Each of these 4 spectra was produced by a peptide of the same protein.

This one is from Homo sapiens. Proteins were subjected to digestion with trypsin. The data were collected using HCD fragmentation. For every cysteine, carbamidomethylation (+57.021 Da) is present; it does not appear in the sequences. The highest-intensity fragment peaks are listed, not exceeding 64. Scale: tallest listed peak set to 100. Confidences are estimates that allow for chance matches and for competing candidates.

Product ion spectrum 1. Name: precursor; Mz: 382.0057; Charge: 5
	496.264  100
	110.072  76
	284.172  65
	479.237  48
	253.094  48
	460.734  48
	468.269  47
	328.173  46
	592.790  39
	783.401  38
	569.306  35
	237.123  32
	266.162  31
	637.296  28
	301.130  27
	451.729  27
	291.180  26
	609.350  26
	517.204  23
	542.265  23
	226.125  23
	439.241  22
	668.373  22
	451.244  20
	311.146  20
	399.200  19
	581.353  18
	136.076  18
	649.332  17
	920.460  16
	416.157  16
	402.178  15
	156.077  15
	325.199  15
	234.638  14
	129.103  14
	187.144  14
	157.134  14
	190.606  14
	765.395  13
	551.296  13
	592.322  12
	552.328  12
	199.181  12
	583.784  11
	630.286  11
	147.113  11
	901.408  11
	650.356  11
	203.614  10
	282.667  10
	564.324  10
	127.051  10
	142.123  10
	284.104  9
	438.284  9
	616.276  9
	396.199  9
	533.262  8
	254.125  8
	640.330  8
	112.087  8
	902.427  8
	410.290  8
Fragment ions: {"147.113": "y1 +K", "284.172": "y2 +H", "399.200": "y3 +N[Deamidated]", "569.306": "y5 +GL", "668.373": "y6 +V", "783.401": "y7 +D", "920.460": "y8 +H", "460.734": "y8++", "542.265": "y9++ +Y", "592.790": "y10++ +T", "649.332": "y11++ +L", "328.173": "b3 +GNR", "496.264": "b5 +PA", "609.350": "b6 +I", "129.103": "y1-H2O", "266.162": "y2-H2O", "765.395": "y7-H2O", "451.729": "y8-H2O++", "533.262": "y9-H2O++", "583.784": "y10-H2O++", "640.330": "y11-H2O++", "311.146": "b3-NH3", "156.077": "b3-NH3++", "479.237": "b5-NH3", "592.322": "b6-NH3", "468.269": "a5", "581.353": "a6", "253.094": "int(HD)", "301.130": "int(YH)", "325.199": "int(RPA)", "402.178": "int(TYH)", "416.157": "int(YHD)", "438.284": "int(RPAI)", "439.241": "int(NRPA)", "517.204": "int(TYHD)", "110.072": "immonium H", "112.087": "immonium R-NH3", "136.076": "immonium Y"}
First choice: GNRPAILTYHDVGLN[Deamidated]HK [very high]

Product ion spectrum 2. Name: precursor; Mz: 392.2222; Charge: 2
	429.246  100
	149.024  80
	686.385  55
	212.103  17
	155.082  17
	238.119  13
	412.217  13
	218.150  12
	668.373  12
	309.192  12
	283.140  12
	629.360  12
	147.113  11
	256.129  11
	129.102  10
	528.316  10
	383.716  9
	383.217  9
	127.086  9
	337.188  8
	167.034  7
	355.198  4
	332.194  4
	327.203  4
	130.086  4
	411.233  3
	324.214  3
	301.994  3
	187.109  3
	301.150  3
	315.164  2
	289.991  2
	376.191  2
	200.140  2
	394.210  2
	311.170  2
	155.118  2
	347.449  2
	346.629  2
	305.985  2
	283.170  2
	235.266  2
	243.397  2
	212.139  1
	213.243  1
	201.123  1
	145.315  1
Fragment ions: {"147.113": "y1 +K", "218.150": "y2 +A", "332.194": "y3 +N", "429.246": "y4 +P", "528.316": "y5 +V", "629.360": "y6 +T", "686.385": "y7 +G", "155.082": "b2 +PG", "256.129": "b3 +T", "355.198": "b4 +V", "129.102": "y1-H2O", "130.086": "y1-NH3", "200.140": "y2-H2O", "201.123": "y2-NH3", "315.164": "y3-NH3", "411.233": "y4-H2O", "412.217": "y4-NH3", "668.373": "y7-H2O", "238.119": "b3-H2O", "337.188": "b4-H2O", "127.086": "a2", "327.203": "a4", "383.217": "parent-H2O++", "212.103": "int(PN)", "283.140": "int(PNA)", "311.170": "int(VPN)"}
First choice: PGTVPNAK [very high]

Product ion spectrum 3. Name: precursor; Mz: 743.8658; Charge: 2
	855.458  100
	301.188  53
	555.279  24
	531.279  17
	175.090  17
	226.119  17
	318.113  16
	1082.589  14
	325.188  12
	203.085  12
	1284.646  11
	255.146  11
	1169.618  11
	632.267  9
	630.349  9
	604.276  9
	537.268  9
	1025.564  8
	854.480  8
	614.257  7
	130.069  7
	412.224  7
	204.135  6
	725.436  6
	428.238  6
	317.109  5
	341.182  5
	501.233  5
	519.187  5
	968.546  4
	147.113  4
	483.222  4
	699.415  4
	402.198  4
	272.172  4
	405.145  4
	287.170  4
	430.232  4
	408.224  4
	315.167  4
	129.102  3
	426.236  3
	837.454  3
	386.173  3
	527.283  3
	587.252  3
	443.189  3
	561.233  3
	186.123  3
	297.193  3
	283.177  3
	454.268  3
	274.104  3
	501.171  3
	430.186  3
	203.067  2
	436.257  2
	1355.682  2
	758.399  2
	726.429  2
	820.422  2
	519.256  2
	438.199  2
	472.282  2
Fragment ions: {"147.113": "y1 +K", "204.135": "y2 +G", "301.188": "y3 +P", "430.232": "y4 +Q[Deamidated]", "531.279": "y5 +T", "630.349": "y6 +V", "758.399": "y7 +Q", "855.458": "y8 +P", "968.546": "y9 +L", "1025.564": "y10 +G", "1082.589": "y11 +G", "1169.618": "y12 +S", "1284.646": "y13 +D", "1355.682": "y14 +A", "203.085": "b2 +MA", "318.113": "b3 +D", "405.145": "b4 +S", "519.187": "b6 +GG", "632.267": "b7 +L", "129.102": "y1-H2O", "186.123": "y2-H2O", "283.177": "y3-H2O", "837.454": "y8-H2O", "614.257": "b7-H2O", "175.090": "a2", "604.276": "a7", "203.067": "int(DS)", "226.119": "int(PQ)", "274.104": "int(ADS)", "315.167": "int(SGGL)", "317.109": "int(DSGG)", "325.188": "int(PQV)", "426.236": "int(PQVT)", "555.279": "int(PQVTQ[Deamidated])"}
First choice: MADSGGLPQVTQ[Deamidated]PGK [very high]

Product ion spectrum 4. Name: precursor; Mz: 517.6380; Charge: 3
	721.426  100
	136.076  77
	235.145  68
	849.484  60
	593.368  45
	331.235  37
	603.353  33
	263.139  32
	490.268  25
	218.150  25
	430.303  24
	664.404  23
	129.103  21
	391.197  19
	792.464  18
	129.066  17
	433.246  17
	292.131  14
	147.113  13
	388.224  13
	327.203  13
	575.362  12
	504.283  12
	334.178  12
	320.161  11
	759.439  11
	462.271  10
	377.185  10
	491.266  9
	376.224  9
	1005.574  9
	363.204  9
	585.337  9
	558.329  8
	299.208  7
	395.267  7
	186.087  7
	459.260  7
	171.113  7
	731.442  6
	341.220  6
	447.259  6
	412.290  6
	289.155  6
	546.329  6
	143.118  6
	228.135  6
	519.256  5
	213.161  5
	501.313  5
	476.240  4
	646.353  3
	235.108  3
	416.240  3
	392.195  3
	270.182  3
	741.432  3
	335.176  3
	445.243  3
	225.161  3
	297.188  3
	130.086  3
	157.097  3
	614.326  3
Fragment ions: {"147.113": "y1 +K", "218.150": "y2 +A", "331.235": "y3 +L", "430.303": "y4 +V", "593.368": "y5 +Y", "297.188": "y5++", "664.404": "y6 +A", "721.426": "y7 +G", "792.464": "y8 +A", "849.484": "y9 +G", "1005.574": "y11 +GV", "263.139": "b2 +YV", "376.224": "b3 +I", "433.246": "b4 +G", "546.329": "b5 +I", "603.353": "b6 +G", "759.439": "b8 +VG", "129.103": "y1-H2O", "130.086": "y1-NH3", "412.290": "y4-H2O", "388.224": "y8-NH3++", "585.337": "b6-H2O", "741.432": "b8-H2O", "235.145": "a2", "731.442": "a8", "129.066": "int(GA)", "143.118": "int(IG-CO)", "157.097": "int(GV)", "171.113": "int(IG)", "186.087": "int(GAG)", "213.161": "int(VI)", "228.135": "int(GIG)", "235.108": "int(AY)", "270.182": "int(VIG)", "292.131": "int(GAY)", "327.203": "int(GIGV)", "334.178": "int(AYV)", "341.220": "int(IGIG)", "391.197": "int(GAYV)", "447.259": "int(AYVL)", "136.076": "immonium Y"}
First choice: YVIGIGVGAGAYVLAK [very high]

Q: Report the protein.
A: Protein NDRG4 (NDRG4, Q9ULP0).

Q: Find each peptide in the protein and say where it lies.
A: GNRPAILTYHDVGLNHK (28-44), YVIGIGVGAGAYVLAK (107-122), PGTVPNAK (216-223), MADSGGLPQVTQPGK (260-274).

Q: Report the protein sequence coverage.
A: Together they cover 56 out of 352 residues (16%).